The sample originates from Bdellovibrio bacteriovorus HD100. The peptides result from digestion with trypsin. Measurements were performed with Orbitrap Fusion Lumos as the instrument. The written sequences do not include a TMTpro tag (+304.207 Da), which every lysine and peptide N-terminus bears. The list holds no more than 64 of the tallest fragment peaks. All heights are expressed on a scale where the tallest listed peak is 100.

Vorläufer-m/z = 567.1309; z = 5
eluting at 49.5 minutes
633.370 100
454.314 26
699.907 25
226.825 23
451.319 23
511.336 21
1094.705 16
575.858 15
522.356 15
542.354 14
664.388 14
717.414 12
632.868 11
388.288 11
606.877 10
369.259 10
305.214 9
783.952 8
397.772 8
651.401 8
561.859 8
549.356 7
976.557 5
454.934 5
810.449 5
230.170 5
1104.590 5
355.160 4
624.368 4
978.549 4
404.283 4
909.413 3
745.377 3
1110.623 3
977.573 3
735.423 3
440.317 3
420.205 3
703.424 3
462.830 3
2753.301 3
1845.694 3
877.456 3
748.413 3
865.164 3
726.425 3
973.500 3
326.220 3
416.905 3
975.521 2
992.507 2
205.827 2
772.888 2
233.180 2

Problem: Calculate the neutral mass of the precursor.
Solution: 2830.618 Da. Working: subtract the proton mass 1.00728 from the m/z, then multiply by 5.

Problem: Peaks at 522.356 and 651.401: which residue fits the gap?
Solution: A difference of 129.045 is observed; it matches glutamate (E), residue mass 129.043.

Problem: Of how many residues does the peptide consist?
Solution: 15 residues in total.

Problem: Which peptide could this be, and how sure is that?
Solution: KGLNEDPAADEKEAK, 0.99

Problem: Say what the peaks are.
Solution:
- tag ion, 305.214
- internal-DPAA, 355.160
- b1^2, 369.259
- b2^2, 397.772
- y1, 451.319
- b3^2, 454.314
- b4^2, 511.336
- y2, 522.356
- y4^2, 542.354
- b5^2, 575.858
- y5^2, 606.877
- b6-H2O^2, 624.368
- b6^2, 633.370
- y3, 651.401
- y6^2, 664.388
- y7^2, 699.907
- b8^2, 717.414
- y8-H2O^2, 726.425
- y8^2, 735.423
- internal-ADEK, 748.413
- y9^2, 783.952
- b10^2, 810.449

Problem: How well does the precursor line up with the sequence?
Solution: Taking 567.1309 as the calculated m/z, the error equals -0.1 ppm.

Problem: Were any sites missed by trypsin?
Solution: 2, C-terminal to K1 and K12.